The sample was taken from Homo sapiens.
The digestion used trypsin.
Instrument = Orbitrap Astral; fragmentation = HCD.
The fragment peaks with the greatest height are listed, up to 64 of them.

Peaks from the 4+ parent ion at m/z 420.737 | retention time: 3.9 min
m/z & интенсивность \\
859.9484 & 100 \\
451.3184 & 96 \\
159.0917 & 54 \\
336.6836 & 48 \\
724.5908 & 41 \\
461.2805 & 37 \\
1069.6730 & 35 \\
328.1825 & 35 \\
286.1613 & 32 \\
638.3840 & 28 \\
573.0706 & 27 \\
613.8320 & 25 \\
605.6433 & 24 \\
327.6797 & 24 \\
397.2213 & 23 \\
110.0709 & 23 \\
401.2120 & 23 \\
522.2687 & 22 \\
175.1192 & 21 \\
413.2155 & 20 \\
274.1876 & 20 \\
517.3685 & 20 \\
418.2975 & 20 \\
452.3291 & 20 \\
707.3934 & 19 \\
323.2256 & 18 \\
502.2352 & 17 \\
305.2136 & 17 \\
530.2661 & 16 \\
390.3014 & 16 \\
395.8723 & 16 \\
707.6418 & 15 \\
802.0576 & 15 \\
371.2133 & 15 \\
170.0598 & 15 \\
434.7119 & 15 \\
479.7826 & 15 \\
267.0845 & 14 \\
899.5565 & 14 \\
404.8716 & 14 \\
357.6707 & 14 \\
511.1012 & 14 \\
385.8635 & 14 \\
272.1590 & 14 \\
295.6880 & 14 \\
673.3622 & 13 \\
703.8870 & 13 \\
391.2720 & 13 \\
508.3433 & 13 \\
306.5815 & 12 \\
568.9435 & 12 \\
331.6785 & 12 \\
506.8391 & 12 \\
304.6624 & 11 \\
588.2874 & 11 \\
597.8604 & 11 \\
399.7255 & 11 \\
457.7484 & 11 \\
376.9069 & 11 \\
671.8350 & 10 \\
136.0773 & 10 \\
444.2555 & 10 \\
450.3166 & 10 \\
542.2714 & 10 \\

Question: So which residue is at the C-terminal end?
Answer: Lysine (K)

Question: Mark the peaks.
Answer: y1 +K(+304.21) 451.3184 | b2++ +(+304.21)-EH 286.1613 | b3++ +T 336.6836 | b5++ +IE 457.7484 | b6++ +E 522.2687 | b3-H2O++ 327.6797 | immonium H 110.0709 | immonium W 159.0917 | cleaved tag 305.2136

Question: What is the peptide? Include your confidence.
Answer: (+304.21)-EHTIEEWK(+304.21), probability 95%

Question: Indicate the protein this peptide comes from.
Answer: Mitogen-activated protein kinase 8 (MAPK8, P45983), residues 346 to 353 (shared; other genes: 1).

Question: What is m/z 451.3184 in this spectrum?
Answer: The signal at m/z 451.3184 is annotated y1: the last residue (K), charge 1+.

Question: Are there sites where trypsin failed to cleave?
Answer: No.